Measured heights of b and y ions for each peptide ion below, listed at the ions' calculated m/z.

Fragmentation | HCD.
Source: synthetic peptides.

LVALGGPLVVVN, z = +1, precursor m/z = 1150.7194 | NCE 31
213.160 11 (b2)
232.129 9 (y2)
284.197 38 (b3)
331.198 4 (y3)
397.281 12 (b4)
430.266 5 (y4)
454.302 7 (b5)
511.324 28 (b6)
608.377 100 (b7)
640.403 25 (y6)
697.424 5 (y7)
721.461 84 (b8)
754.446 5 (y8)
820.529 72 (b9)
919.598 31 (b10)
1018.666 5 (b11)

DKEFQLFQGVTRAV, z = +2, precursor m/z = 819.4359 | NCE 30
244.129 43 (b2)
345.224 14 (y3)
373.172 57 (b3)
446.272 36 (y4)
520.240 25 (b4)
545.341 11 (y5)
602.362 61 (y6)
648.299 14 (b5)
725.378 21 (b12++)
730.421 57 (y7)
760.896 18 (b13++)
761.383 32 (b6)
761.922 25 (y13++)
877.489 100 (y8)
908.451 11 (b7)
990.573 71 (y9)
1036.510 7 (b8)
1118.632 50 (y10)
1192.600 4 (b10)
1265.700 43 (y11)
1394.743 14 (y12)

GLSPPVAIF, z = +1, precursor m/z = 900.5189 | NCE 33
166.086 1 (y1)
171.113 2 (b2)
258.145 3 (b3)
279.170 1 (y2)
355.198 3 (b4)
452.250 15 (b5)
546.329 6 (y5)
551.319 8 (b6)
622.356 26 (b7)
643.381 100 (y6)
730.413 2 (y7)
735.440 12 (b8)

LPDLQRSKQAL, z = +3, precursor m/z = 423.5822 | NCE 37
132.102 100 (y1)
203.139 51 (y2)
211.144 8 (b2)
326.171 33 (b3)
331.198 8 (y3)
362.211 26 (b6++)
415.746 11 (y7++)
472.288 32 (y8++)
529.801 52 (y9++)
546.325 8 (y5)
569.322 5 (b10++)
578.328 37 (y10++)
702.426 29 (y6)
810.447 2 (b7)
830.484 58 (y7)
943.568 56 (y8)
1058.595 80 (y9)

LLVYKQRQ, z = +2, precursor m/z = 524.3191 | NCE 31
147.076 4 (y1)
227.175 91 (b2)
280.169 7 (y4++)
303.178 12 (y2)
326.244 19 (b3)
361.701 21 (y5++)
411.235 77 (y6++)
431.236 28 (y3)
451.285 11 (b7++)
467.777 41 (y7++)
559.331 49 (y4)
722.394 100 (y5)
821.463 78 (y6)
934.547 5 (y7)

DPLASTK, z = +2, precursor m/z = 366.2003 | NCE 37
147.113 100 (y1)
213.087 27 (b2)
248.160 69 (y2)
308.687 10 (y6++)
326.171 9 (b3)
335.193 76 (y3)
397.208 2 (b4)
406.230 85 (y4)
519.314 51 (y5)
616.366 2 (y6)

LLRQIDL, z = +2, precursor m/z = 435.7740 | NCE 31
132.102 49 (y1)
227.175 5 (b2)
247.129 23 (y2)
256.171 9 (b4++)
383.277 20 (b3)
511.335 49 (b4)
624.419 27 (b5)
644.373 49 (y5)
739.446 100 (b6)
757.457 41 (y6)

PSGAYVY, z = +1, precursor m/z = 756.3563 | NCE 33
182.081 3 (y1)
185.092 11 (b2)
242.114 37 (b3)
281.150 8 (y2)
313.151 100 (b4)
476.214 85 (b5)
575.282 23 (b6)